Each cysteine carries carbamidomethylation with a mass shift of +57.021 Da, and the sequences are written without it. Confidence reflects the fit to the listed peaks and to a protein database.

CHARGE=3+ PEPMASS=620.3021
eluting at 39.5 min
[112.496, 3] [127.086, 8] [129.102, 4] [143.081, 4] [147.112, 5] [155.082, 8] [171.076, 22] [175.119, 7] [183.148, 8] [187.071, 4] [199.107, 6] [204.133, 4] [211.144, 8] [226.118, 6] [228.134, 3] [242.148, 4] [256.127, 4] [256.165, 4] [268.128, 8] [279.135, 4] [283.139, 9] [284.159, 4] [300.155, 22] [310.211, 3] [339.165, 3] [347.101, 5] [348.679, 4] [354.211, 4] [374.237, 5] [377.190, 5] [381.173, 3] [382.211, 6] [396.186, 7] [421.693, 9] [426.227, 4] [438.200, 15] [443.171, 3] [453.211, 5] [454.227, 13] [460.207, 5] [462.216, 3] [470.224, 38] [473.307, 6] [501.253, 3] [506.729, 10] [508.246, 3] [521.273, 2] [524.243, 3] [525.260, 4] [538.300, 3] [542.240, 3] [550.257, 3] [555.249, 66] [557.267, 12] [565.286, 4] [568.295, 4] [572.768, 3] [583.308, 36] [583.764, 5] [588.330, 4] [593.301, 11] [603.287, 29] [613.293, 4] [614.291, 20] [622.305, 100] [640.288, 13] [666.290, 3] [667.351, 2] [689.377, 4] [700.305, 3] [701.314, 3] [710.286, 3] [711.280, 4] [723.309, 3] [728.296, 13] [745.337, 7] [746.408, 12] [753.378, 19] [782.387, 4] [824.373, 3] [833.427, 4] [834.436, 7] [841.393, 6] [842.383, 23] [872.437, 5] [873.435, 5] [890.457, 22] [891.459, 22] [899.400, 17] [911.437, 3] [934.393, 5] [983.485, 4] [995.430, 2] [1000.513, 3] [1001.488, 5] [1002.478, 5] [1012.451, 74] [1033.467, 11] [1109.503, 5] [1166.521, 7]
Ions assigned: 622.305 (y12-NH3++), 891.459 (y9 iso1), 300.155 (GEL internal), 890.457 (y9), 614.291 (precursor-H2O+++), 728.296 (b7), 746.408 (y7), 283.139 (b3), 127.086 (a2), 155.082 (b2), 841.393 (b8), 382.211 (b4), 473.307 (y4), 873.435 (y9-NH3), 1001.488 (y10-NH3), 872.437 (y9-H2O), 147.112 (y1), 374.237 (y3), 347.101 (CGE internal), 129.102 (y1-H2O), 833.427 (y8), 689.377 (y6), 354.211 (a4), 588.330 (y5), 711.280 (b7-NH3), 710.286 (b7-H2O), 501.253 (y10-NH3++), 542.240 (b5), 824.373 (b8-NH3), 700.305 (a7), 1000.513 (y10-H2O)
Top hit: GPQVCGELQGSGTDVNLK (prob. 99%)
Formula: C76H127N23O29S
Calculated monoisotopic mass: 1857.8891 Da
Precursor mass error: -2.5 ppm
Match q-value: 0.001
Protein: AHNAK nucleoprotein (Ahnak, A0ABK0LFP9)
Organism: Rattus norvegicus
Observed mass: 1857.884 Da

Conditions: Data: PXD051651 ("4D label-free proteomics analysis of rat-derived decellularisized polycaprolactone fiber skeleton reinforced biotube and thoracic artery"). The specimen is from Rattus norvegicus. Decellularized scaffolds trypsin-digested; peptides separated on EASY-nLC 1000 nano-UHPLC, NSI ionization, analysed label-free (4D) on Orbitrap Exploris 480. The sample: material: decellularized polycaprolactone fiber reinforced biotube. Digestion: trypsin. Fragmented by HCD.